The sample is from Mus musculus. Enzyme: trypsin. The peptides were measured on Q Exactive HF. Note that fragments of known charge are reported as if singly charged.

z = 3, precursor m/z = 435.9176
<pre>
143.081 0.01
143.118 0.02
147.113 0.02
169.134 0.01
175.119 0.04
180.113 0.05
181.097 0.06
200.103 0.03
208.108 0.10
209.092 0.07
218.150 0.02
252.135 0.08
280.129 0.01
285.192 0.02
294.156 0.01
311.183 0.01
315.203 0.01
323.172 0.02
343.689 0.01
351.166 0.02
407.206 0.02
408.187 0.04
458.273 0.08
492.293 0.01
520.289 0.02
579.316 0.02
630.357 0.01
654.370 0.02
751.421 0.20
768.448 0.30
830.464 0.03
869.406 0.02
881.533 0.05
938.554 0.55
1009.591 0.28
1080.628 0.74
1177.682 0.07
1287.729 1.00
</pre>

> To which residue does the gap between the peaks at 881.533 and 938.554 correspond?
The observed gap, 57.021, agrees with the residue mass of glycine (G), 57.021.

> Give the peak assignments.
175.119 y1 +R, 458.273 y4 +PVS, 768.448 y7 +PGR, 881.533 y8 +L, 938.554 y9 +G, 1009.591 y10 +A, 1080.628 y11 +A, 1177.682 y12 +P, 654.370 y6-NH3, 751.421 y7-NH3, 208.108 b2-H2O, 209.092 b2-NH3, 280.129 b3-NH3, 351.166 b4-NH3, 407.206 b5-H2O, 408.187 b5-NH3, 520.289 b6-H2O, 830.464 b9-H2O, 143.081 internal AA, 200.103 internal AAG, 311.183 internal PGR

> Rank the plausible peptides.
QPAAGLPGRPVSR, probability 99%

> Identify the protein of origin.
Microtubule-associated protein tau (Mapt, P10637), residues 333 to 345.

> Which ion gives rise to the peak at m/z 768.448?
Peak m/z 768.448 -> y7: the last 7 residues (PGRPVSR), charge 1+.

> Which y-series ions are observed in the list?
y1, y4, y7, y8, y9, y10, y11 and y12.